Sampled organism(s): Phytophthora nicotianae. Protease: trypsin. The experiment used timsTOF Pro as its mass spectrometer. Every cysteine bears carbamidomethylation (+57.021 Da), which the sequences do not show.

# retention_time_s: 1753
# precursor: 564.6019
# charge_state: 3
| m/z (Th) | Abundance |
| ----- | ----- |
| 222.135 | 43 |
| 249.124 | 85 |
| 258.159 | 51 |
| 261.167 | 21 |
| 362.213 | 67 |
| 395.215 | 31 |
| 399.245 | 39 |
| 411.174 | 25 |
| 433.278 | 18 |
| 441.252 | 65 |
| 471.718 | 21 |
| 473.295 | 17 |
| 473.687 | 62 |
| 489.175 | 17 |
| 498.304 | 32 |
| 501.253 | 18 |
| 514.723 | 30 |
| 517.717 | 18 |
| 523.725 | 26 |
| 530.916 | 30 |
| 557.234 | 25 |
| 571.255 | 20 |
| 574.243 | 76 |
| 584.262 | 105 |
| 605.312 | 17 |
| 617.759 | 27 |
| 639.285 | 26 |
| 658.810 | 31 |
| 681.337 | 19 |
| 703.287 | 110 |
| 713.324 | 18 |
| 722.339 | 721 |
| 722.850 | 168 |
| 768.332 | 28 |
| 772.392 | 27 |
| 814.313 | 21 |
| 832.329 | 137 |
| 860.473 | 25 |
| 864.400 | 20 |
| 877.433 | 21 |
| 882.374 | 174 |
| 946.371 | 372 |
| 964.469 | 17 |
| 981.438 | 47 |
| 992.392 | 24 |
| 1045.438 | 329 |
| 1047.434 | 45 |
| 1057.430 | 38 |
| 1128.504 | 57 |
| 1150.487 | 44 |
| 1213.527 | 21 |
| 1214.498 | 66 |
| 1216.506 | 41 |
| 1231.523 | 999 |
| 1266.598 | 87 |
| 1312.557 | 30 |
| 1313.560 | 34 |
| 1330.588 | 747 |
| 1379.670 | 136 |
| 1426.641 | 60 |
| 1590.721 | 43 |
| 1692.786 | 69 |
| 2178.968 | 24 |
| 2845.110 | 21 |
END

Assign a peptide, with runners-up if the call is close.
1. TFLVWVNEEDHM[+15.9949]R - 0.99

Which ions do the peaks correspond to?
249.124 b2 | 258.159 y2-64 | 362.213 b3 | 395.215 y3-64 | 473.687 y7(2+) | 530.916 y12(3+) | 574.243 y4 | 639.285 y5-64 | 703.287 y5 | 722.339 y11(2+) | 768.332 y6-64 | 814.313 y6-18 | 832.329 y6 | 860.473 b7 | 882.374 y7-64 | 946.371 y7 | 981.438 y8-64 | 1045.438 y8 | 1214.498 y9-17 | 1231.523 y9 | 1266.598 y10-64 | 1313.560 y10-17 | 1330.588 y10 | 1379.670 y11-64 | 1426.641 y11-17 | 1590.721 y12